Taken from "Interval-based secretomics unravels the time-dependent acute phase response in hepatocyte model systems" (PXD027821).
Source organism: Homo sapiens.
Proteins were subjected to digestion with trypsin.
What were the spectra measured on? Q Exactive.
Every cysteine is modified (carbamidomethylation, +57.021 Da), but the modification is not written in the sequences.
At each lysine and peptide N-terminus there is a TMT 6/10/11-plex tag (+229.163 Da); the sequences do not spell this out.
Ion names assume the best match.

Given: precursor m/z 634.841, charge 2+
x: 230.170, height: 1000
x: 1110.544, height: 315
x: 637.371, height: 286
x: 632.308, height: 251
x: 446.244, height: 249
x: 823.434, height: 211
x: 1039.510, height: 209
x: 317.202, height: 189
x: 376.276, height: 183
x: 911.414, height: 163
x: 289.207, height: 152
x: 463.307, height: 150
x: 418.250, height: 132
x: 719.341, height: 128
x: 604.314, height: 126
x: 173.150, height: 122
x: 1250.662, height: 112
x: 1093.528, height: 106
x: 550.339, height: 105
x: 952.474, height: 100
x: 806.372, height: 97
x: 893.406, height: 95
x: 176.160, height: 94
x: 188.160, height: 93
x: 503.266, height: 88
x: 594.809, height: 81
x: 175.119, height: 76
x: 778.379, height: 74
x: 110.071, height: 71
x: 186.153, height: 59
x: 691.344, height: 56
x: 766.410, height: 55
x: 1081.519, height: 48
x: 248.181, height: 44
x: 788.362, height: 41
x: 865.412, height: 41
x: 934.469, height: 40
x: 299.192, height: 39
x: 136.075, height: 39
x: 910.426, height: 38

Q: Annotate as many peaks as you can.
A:
- y1 +K, 376.276
- y2 +S, 463.307
- y3 +S, 550.339
- y4 +S, 637.371
- y5 +E, 766.410
- y6 +G, 823.434
- y7 +E, 952.474
- b1 +S, 317.202
- b2 +E, 446.244
- b3 +G, 503.266
- b4 +E, 632.308
- b5 +S, 719.341
- b6 +S, 806.372
- b7 +S, 893.406
- y7-H2O, 934.469
- b6-H2O, 788.362
- a1, 289.207
- a2, 418.250
- a4, 604.314
- a5, 691.344
- a6, 778.379
- a7, 865.412
- tag ion, 230.170

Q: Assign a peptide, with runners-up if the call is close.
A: SEGESSSK
Match confidence: very strong

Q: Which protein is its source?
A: Protein Hook homolog 1 (HOOK1, Q9UJC3), residues 538 to 545.

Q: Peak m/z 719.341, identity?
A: Peak at m/z 719.341, assigned b5: the first 5 residues (SEGES), charge 1+.